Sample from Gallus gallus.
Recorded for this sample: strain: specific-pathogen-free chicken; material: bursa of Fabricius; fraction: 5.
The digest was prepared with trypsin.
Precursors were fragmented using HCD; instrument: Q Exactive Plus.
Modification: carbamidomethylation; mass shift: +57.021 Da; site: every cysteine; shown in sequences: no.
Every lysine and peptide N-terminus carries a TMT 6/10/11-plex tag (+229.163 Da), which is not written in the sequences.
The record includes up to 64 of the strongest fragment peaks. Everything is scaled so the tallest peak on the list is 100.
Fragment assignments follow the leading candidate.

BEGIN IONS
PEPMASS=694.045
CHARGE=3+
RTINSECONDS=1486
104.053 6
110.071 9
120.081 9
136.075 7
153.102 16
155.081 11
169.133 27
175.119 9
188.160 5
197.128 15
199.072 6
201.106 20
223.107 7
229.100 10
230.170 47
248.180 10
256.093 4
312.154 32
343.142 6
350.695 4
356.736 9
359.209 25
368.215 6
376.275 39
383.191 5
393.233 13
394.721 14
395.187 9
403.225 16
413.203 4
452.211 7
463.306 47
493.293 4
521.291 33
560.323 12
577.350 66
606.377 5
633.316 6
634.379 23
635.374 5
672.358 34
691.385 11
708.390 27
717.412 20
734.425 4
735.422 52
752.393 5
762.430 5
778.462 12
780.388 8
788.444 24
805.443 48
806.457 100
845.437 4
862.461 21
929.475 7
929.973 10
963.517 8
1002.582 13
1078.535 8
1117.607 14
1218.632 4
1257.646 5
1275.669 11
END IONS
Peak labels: y1 +K (376.275), y2 +S (463.306), y3 +N (577.350), y4 +M (708.390), y5 +P (805.443), y5 2+ (403.225), y6 +G (862.461), y7 +T (963.517), y8 +D (1078.535), b1 +Y (393.233), b2 +Q (521.291), b3 +L (634.379), b4 +T (735.422), b5 +A (806.457), b7 +PV (1002.582), b8 +D (1117.607), b10 +TG (1275.669), y3-NH3 (560.323), y6-NH3 (845.437), b4-H2O (717.412), b5-H2O (788.444), a2 (493.293), a3 (606.377), a5 (778.462), internal GP (155.081), internal PV-CO (169.133), internal PV (197.128), internal PM-CO (201.106), internal PM (229.100), internal PVD (312.154), internal PMN (343.142), internal APVD (383.191), internal PVDT (413.203), immonium M (104.053), immonium Y (136.075), cleaved tag (230.170)
Peptide matches:
1. YQLTAPVDTGPMNSK (99%)
Chemical formula: C86[13C]8H152N20[15N]2O28S; Matched intensity: 76%; From protein: Exportin-5 (XPO5, F1NBL6); Position in protein: 468-482; Organism: Gallus gallus; Order taken from the database: P6-V7